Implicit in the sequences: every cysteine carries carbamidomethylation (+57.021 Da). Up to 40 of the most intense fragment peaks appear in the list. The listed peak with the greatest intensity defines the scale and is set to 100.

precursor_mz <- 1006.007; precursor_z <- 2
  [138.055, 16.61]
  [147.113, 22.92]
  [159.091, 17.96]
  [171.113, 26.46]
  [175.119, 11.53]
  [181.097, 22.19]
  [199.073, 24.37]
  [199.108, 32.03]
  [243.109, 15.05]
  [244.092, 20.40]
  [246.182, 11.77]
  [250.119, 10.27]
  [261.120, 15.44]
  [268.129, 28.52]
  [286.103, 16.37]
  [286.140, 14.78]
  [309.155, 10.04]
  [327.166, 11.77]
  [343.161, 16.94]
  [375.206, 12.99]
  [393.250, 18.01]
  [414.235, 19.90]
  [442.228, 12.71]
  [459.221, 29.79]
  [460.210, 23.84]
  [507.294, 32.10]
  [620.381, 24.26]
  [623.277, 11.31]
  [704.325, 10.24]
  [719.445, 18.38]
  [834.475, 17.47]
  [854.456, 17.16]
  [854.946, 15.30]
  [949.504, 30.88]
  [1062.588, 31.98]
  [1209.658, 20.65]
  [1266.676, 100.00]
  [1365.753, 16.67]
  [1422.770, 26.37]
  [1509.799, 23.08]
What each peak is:
| m/z | ion |
|---|---|
| 147.113 | y1 |
| 246.182 | y2 |
| 393.250 | y3 |
| 507.294 | y4 |
| 620.381 | y5 |
| 719.445 | y6 |
| 834.475 | y7 |
| 949.504 | y8 |
| 1062.588 | y9 |
| 1209.658 | y10 |
| 1266.676 | y11 |
| 1365.753 | y12 |
| 1422.770 | y13 |
| 1509.799 | y14 |
| 854.456 | y16²⁺ |
| 199.073 | b2-H2O |
| 286.103 | b3-H2O |
| 171.113 | internal-PT-CO |
| 181.097 | internal-PT-H2O |
| 199.108 | internal-PT |
| 268.129 | internal-TSP-H2O |
| 286.140 | internal-TSP |
| 343.161 | internal-PTSG |
| 375.206 | internal-LNF |
| 442.228 | internal-DVLN |
Potential peptides:
1. DTSPTSGVGFIN(+0.98)DVLNFVK [very high]
Calculated mass: 2009.9946 Da; Explained intensity: 72%; Backbone bonds with an ion: 15 of 18; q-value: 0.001; Neutral mass: 2009.999 Da

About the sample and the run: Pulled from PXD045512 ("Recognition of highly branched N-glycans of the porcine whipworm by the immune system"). The sample originates from Trichuris suis. enzyme=trypsin. Instrument for these spectra: Q Exactive.